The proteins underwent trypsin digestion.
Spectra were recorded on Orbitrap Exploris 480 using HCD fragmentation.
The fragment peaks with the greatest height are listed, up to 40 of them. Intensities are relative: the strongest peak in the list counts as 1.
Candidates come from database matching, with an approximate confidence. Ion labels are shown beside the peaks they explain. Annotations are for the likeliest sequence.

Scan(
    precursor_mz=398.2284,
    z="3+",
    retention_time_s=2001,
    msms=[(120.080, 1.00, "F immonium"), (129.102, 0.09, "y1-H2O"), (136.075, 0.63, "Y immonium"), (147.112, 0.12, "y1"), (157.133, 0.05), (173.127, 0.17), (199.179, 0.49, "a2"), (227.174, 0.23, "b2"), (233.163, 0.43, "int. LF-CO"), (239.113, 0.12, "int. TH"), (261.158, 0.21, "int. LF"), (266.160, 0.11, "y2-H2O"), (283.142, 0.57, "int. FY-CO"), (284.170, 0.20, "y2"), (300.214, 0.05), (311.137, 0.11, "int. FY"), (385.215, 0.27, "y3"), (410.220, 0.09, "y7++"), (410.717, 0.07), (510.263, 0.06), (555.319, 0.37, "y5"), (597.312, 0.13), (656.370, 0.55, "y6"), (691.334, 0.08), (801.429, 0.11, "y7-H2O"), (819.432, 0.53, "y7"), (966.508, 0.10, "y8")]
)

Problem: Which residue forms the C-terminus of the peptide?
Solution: K, that is, lysine.

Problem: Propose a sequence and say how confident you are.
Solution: ILFYTGITHK
Reliability: 99%

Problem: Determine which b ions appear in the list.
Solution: b2.

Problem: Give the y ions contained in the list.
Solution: y1, y2, y3, y5, y6, y7 and y8.

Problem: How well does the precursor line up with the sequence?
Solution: The computed m/z is 398.2290; the error is therefore -1.5 ppm.